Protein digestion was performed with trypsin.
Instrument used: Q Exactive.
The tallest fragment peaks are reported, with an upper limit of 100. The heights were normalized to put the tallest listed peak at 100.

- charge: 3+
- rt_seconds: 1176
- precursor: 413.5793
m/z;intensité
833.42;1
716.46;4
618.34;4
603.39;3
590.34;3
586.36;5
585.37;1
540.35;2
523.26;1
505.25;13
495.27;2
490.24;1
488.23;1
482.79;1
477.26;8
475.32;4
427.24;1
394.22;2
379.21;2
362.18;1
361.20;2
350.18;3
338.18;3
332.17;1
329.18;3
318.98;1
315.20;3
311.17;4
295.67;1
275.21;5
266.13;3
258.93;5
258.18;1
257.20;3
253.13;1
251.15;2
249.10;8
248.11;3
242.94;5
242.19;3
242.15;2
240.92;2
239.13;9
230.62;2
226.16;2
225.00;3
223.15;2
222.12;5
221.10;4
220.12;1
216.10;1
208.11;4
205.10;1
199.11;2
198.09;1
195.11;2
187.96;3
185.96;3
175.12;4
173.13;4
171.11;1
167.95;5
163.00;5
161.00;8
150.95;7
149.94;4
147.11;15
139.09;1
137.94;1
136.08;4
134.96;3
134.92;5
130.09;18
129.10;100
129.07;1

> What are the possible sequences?
EKQHIQSLKK (99%)

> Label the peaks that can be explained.
129.10 y1-H2O+; 130.09 y1-NH3+; 147.11 y1+; 253.13 b4-H2O++; 257.20 y2-H2O+; 258.18 y2-NH3+; 275.21 y2+; 311.17 internal IQS-H2O; 329.18 internal IQS; 379.21 internal QHI; 394.22 internal KQH; 475.32 y4+; 482.79 y8-NH3++; 495.27 a4+; 505.25 b4-H2O+; 523.26 b4+; 585.37 y5-H2O+; 586.36 y5-NH3+; 603.39 y5+; 618.34 b5-H2O+; 716.46 y6+; 833.42 b7-H2O+

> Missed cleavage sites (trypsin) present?
The chain stayed uncut after K2 and K9, which makes 2.